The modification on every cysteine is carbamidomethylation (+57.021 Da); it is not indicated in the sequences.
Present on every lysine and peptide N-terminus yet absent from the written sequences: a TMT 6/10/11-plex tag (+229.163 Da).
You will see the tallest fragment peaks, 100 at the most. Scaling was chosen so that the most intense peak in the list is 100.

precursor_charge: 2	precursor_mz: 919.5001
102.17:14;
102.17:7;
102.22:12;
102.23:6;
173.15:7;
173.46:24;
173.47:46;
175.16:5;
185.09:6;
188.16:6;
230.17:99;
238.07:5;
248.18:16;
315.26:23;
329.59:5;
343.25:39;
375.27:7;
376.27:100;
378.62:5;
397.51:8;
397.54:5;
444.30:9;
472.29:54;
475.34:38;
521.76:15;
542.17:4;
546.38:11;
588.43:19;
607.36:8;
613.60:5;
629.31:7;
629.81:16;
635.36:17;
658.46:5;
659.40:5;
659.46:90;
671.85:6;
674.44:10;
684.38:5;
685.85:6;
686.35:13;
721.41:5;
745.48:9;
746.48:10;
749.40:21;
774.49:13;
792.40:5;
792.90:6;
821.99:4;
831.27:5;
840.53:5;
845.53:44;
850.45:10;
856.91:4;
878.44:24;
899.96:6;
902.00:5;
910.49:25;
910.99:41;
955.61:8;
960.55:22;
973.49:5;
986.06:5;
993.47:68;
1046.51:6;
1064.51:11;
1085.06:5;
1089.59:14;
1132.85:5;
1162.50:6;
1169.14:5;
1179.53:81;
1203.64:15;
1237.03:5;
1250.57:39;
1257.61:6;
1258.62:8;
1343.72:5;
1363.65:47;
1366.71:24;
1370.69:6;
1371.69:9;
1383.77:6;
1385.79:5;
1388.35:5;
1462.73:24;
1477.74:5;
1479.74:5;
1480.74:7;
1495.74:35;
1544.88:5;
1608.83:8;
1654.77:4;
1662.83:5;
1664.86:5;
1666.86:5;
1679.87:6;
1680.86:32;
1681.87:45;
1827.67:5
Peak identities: 376.27 is y1 | 475.34 is y2 | 588.43 is y3 | 659.46 is y4 | 774.49 is y5 | 845.53 is y6 | 960.55 is y7 | 1089.59 is y8 | 1203.64 is y9 | 1366.71 is y10 | 1495.74 is y11 | 343.25 is b1 | 472.29 is b2 | 635.36 is b3 | 749.40 is b4 | 878.44 is b5 | 993.47 is b6 | 1064.51 is b7 | 1179.53 is b8 | 1250.57 is b9 | 1363.65 is b10 | 1462.73 is b11 | 1477.74 is y11-18 | 1162.50 is b8-17 | 315.26 is a1 | 444.30 is a2 | 607.36 is a3 | 721.41 is a4 | 850.45 is a5 | 910.49 is precursor-18^2+ | 910.99 is precursor-17^2+ | 230.17 is cleaved tag
Putative peptide: IEYNEDADALVK
Probability correct: 0.99
Other contenders: none found
PTMs: only the fixed ones
Calculated monoisotopic mass: 1836.9875 Da
Mass error: -1.0 ppm
Matched intensity: 65%
Cleavages seen: 11 of 11
Source protein: RNB domain-containing protein (CTHT_0027950, G0S7F4)
Neutral mass: 1836.986 Da

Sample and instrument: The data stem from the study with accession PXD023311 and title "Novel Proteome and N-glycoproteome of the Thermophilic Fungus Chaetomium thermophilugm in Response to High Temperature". The sample was taken from Thermochaetoides thermophila. Sample conditions: strain: CGMCC 3.17990; material: mycelium; medium: CCM medium; time: 3 days growth; temperature: 30, 50 and 55 °C mixed in one TMT set; fraction: 5. Digested with trypsin. Instrument: Q Exactive Plus, HCD.